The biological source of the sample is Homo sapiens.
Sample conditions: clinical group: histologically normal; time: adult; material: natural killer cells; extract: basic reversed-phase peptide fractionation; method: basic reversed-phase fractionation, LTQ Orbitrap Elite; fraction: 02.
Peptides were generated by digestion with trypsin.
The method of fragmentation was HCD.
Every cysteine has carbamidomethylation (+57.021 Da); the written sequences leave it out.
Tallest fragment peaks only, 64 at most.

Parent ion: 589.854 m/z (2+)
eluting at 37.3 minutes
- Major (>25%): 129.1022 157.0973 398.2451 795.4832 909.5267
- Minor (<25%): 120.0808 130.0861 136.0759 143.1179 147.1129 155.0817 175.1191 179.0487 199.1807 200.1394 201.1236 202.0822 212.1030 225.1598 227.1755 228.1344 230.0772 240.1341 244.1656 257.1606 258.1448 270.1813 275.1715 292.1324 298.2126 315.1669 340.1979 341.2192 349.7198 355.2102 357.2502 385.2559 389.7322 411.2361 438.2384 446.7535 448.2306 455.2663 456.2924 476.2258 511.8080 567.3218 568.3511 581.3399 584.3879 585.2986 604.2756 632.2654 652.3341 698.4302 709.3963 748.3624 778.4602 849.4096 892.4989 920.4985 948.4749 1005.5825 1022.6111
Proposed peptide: [Carbamyl]-ILNPNKAPLR, secure, 99%
Mods: carbamylation on the N-terminus; Cleavages seen: 8 of 9; Protein's organism: Homo sapiens; Precursor neutral mass: 1177.693 Da; Order not fixed by the main ion series: P8-L9
Matched peaks:
a(1)	129.1022
b(1)	157.0973
y(1)	175.1191
int. KA	200.1394
int. NP	212.1030
int. LN	228.1344
b(2)	270.1813
int. PNK	340.1979
y(6)^2	349.7198
y(3)	385.2559
y(7)-17^2	389.7322
y(7)^2	398.2451
int. PNKA	411.2361
y(8)-17^2	446.7535
y(8)^2	455.2663
y(4)	456.2924
y(9)^2	511.8080
prec-17^2	581.3399
y(5)	584.3879
y(6)	698.4302
y(7)-17	778.4602
y(7)	795.4832
y(8)-17	892.4989
y(8)	909.5267
y(9)-17	1005.5825
y(9)	1022.6111